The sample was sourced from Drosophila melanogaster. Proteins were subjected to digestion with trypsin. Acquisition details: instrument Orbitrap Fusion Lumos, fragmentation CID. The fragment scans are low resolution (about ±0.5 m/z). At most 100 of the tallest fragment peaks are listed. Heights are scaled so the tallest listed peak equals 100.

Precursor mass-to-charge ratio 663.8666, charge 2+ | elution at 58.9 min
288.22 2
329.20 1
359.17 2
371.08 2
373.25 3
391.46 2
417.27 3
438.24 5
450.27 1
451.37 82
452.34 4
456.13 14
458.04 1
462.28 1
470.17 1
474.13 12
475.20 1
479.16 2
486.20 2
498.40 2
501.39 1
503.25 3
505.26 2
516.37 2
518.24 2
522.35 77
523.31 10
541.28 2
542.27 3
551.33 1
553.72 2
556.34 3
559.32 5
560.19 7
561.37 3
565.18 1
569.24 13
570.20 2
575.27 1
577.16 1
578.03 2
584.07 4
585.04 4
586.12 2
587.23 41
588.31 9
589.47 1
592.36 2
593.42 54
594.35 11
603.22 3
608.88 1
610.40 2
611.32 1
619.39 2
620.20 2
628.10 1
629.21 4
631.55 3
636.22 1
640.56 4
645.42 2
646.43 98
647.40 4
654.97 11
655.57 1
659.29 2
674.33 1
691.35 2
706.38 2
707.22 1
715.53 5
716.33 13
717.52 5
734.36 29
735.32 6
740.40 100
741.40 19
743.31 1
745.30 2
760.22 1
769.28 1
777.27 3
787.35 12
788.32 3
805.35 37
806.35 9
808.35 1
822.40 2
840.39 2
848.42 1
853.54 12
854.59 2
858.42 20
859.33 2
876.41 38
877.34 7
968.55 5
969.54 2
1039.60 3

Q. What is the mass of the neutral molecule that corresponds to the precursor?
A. It is 1325.719 Da, since (m/z − 1.00728) × 2 gives that value.

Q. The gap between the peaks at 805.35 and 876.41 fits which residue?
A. The step is 71.06; alanine (A) has residue mass 71.04 and matches it.

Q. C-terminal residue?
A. Lysine, i.e. K.

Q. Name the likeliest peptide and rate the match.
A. TGEADIFAAK[+304.2071], almost certain

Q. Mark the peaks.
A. b3 at 288.22, b4 at 359.17, y1 at 451.37, y1 iso1 at 452.34, b5-H2O at 456.13, b5 at 474.13, b5 iso1 at 475.20, y2 at 522.35, y2 iso1 at 523.31, b6-H2O at 569.24, b6-H2O iso1 at 570.20, b6 at 587.23, b6 iso1 at 588.31, y3 at 593.42, y3 iso1 at 594.35, precursor-H2O++ at 654.97, b7-H2O at 716.33, b7-H2O iso1 at 717.52, b7 at 734.36, b7 iso1 at 735.32, y4 at 740.40, y4 iso1 at 741.40, b8-H2O at 787.35, b8-H2O iso1 at 788.32, b8 at 805.35, b8 iso1 at 806.35, y5 at 853.54, y5 iso1 at 854.59, b9-H2O at 858.42, b9-H2O iso1 at 859.33, b9 at 876.41, b9 iso1 at 877.34, y6 at 968.55, y6 iso1 at 969.54, y7 at 1039.60

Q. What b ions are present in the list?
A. b3, b4, b5, b6, b7, b8 and b9.

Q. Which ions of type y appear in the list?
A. y1, y2, y3, y4, y5, y6 and y7.

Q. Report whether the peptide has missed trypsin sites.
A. None were missed.

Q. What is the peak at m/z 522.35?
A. Ion: y2. m/z: 522.35. Corresponds to the last 2 residues (AK), charge 1+.